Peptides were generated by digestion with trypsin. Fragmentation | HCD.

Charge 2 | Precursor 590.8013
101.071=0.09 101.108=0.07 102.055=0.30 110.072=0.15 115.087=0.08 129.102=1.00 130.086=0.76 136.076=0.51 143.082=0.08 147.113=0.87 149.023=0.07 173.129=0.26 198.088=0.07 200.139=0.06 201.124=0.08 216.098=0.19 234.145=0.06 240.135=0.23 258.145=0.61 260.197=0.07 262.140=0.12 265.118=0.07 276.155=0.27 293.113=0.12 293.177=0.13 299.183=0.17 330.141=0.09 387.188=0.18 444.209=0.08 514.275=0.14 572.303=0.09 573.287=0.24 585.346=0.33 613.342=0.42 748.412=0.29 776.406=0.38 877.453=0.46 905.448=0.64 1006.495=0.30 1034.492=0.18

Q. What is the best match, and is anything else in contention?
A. AARQSVYEEK (prob. 0.99)

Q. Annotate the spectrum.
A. y(1) (147.113), y(2) (276.155), b(2) (143.082), b(3) (299.183), b(5) (514.275), b(6) (613.342), b(7) (776.406), b(8) (905.448), b(9) (1034.492), y(1)-H2O (129.102), y(1)-NH3 (130.086), y(2)-H2O (258.145), y(3)-H2O (387.188), a(2) (115.087), a(6) (585.346), a(7) (748.412), a(8) (877.453), a(9) (1006.495), int. QS-H2O (198.088), int. QS (216.098), int. YE-CO (265.118), int. YE (293.113), Imm-Q (101.071), Imm-K (101.108), Imm-E (102.055), Imm-Y (136.076)

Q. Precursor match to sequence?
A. Computed m/z 590.8015, giving -0.3 ppm error.

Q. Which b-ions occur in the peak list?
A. b2, b3, b5, b6, b7, b8 and b9.